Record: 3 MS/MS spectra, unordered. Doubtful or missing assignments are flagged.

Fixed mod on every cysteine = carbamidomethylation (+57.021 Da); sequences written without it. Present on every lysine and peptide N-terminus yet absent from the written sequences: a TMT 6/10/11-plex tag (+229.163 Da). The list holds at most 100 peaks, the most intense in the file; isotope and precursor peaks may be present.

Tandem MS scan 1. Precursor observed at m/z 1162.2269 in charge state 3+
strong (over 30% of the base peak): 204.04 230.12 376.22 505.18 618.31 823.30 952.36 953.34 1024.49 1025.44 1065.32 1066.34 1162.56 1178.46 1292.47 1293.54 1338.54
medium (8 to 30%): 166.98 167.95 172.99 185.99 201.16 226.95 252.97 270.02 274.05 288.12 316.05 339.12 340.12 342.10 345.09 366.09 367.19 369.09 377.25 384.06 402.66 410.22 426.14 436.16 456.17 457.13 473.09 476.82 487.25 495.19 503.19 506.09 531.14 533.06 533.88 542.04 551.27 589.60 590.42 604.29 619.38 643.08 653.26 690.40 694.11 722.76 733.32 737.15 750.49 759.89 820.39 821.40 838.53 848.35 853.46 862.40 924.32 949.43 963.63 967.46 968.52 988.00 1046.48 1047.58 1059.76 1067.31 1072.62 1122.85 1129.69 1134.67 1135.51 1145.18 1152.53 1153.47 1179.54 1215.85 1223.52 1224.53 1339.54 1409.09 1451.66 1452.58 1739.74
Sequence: DGEYEELLNSSS(ph)ISSLLDAQGFSDLEK
How sure: very low
Competing matches: DGEYEELLNSSSISS(ph)LLDAQGFSDLEK, very low; DGEYEELLNSSSIS(ph)SLLDAQGFSDLEK, very low; DGEYEELLNSS(ph)SISSLLDAQGFSDLEK, very low
Positional isomers that this scan does not fully resolve.
Fragment matches for the leading candidate:
1065.32 → b7
1178.46 → b8
952.36 → b6
1024.49 → y7
376.22 → y1
1292.47 → b9
618.31 → y3
1066.34 → b7 M+1
953.34 → b6 M+1
823.30 → b5
1293.54 → b9 M+1
505.18 → y2
1025.44 → y7 M+1
1338.54 → y10
820.39 → y5
1179.54 → b8 M+1
1339.54 → y10 M+1
1223.52 → y9
733.32 → y4
967.46 → y6
531.14 → b3
1224.53 → y9 M+1
1152.53 → y8
384.06 → b2-H2O
1451.66 → y11
503.19 → a3
619.38 → y3 M+1
506.09 → y2 M+1
377.25 → y1 M+1
487.25 → y2-H2O
1153.47 → y8 M+1
949.43 → y6-H2O
924.32 → a6
345.09 → b1
694.11 → b4
1129.69 → p-H3PO4+++

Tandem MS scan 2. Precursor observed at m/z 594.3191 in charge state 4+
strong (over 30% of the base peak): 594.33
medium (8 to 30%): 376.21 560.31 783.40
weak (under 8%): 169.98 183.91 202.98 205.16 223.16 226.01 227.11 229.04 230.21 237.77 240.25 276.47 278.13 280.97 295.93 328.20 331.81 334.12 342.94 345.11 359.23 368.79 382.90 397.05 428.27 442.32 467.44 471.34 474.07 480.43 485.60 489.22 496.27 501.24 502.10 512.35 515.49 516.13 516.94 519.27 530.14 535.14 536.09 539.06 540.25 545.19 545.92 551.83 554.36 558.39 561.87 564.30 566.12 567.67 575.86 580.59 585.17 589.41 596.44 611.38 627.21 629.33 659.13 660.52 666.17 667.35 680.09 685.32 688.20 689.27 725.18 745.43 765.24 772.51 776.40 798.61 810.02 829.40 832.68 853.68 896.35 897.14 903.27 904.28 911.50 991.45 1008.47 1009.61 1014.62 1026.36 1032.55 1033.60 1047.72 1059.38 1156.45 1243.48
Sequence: S(ph)TITALLFGEDDLEALK
How sure: low
Competing matches: ST(ph)ITALLFGEDDLEALK, very low; STIT(ph)ALLFGEDDLEALK, very low
Positional isomers that this scan does not fully resolve.
Fragment matches for the leading candidate:
376.21 → y1
560.31 → y3
783.40 → b5
489.22 → y2
896.35 → b6
911.50 → b7-H3PO4
689.27 → y4
1156.45 → b8
1009.61 → b7
765.24 → b5-H2O
558.39 → b9-H3PO4++
685.32 → b5-H3PO4
397.05 → b1
1032.55 → y7

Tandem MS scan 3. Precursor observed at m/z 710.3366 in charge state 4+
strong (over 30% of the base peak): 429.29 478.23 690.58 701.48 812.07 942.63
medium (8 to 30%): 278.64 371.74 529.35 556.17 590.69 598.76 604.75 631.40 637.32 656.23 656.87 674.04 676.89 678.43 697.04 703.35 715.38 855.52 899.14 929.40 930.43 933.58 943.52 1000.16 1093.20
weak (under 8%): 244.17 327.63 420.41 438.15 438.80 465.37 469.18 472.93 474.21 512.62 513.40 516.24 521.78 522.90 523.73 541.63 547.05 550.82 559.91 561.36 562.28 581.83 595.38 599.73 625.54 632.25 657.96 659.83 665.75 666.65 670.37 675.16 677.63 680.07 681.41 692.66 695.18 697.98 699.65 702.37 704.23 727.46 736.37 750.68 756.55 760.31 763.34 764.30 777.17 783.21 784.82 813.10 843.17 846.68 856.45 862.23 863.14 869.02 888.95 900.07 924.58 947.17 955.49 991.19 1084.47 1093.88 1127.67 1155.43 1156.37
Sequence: TRS(ph)WDSSSPVDRPEPEAASPTTR
How sure: moderate
Competing matches: T(ph)RSWDSSSPVDRPEPEAASPTTR, very low
Positional isomers that this scan does not fully resolve.
Fragment matches for the leading candidate:
942.63 → y18++
478.23 → b5++
812.07 → y15++
429.29 → b5-H3PO4++
899.14 → y17++
929.40 → y9
656.23 → y12++
855.52 → y16++
1093.20 → y20++
1000.16 → y19++
933.58 → y18-H2O++
278.64 → b3-H3PO4++
703.35 → y7
371.74 → b4-H3PO4++
930.43 → y9 M+1
715.38 → b11-H3PO4++
559.91 → b8-H3PO4++
472.93 → b6-H3PO4++
561.36 → y5
474.21 → y4
704.23 → y7 M+1

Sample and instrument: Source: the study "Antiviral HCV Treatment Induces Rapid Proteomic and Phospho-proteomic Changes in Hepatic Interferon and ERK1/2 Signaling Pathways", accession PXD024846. The sample was obtained from Homo sapiens. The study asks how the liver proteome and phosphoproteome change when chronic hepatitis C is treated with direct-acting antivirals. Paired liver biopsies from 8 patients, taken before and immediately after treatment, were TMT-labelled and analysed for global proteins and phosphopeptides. The spectra were recorded on Orbitrap Fusion. Fragment masses are of low resolution, good to about 0.5 m/z.